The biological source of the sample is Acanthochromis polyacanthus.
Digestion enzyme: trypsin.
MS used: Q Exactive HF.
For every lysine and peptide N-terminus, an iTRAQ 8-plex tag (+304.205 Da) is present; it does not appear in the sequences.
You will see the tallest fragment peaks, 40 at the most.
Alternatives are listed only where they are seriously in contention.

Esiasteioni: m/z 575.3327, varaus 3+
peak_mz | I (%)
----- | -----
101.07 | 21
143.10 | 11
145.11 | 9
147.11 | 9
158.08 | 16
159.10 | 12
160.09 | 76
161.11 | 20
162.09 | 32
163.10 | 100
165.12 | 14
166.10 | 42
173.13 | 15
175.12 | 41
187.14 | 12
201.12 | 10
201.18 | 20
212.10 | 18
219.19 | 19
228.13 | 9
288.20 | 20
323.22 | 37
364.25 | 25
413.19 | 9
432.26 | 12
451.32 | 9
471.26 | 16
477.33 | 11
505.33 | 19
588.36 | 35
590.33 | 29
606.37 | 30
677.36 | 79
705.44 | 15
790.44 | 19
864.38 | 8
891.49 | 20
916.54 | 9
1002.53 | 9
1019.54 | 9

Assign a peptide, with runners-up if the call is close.
SITVQTISGTGSLR, probability 0.99

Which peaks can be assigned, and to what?
101.07 is Q immonium, 173.13 is internal TV-CO, 175.12 is y1, 201.12 is internal TV, 228.13 is internal VQ, 288.20 is y2, 364.25 is a1, 432.26 is y4, 477.33 is a2, 505.33 is b2, 588.36 is b3-H2O, 590.33 is y6, 606.37 is b3, 677.36 is y7, 705.44 is b4, 790.44 is y8, 891.49 is y9, 916.54 is b6-H2O, 1002.53 is y10-NH3, 1019.54 is y10

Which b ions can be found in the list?
b2, b3 and b4.

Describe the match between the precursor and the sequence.
A theoretical m/z of 575.3334 puts the error at -1.2 ppm.